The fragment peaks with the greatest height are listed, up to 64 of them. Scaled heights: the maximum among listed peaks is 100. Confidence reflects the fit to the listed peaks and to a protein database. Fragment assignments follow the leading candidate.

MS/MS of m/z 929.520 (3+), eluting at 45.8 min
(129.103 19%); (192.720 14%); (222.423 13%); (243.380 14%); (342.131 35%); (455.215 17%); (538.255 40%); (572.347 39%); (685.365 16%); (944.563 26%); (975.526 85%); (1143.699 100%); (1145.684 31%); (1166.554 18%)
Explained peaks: y10 1143.699, y10 2+ 572.347, b9 975.526, y1-H2O 129.103, internal-PDE 342.131, internal-PDEI 455.215
Top candidate: GYIDKGELVPDEITIPMILETLKAK [low, 60%]
Neutral mass: 2785.538 Da

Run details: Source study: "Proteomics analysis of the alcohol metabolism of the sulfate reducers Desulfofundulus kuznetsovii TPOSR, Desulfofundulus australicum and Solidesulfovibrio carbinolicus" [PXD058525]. The sample: material: cells; genotype: wild type; treatment: electron donor: ethanol; dose: 20 mM; medium: sulfate basal medium with cobalt and vitamin B12; time: mid-exponential phase. The digesting enzyme was trypsin. Spectra from Orbitrap Exploris 480, fragmentation method HCD.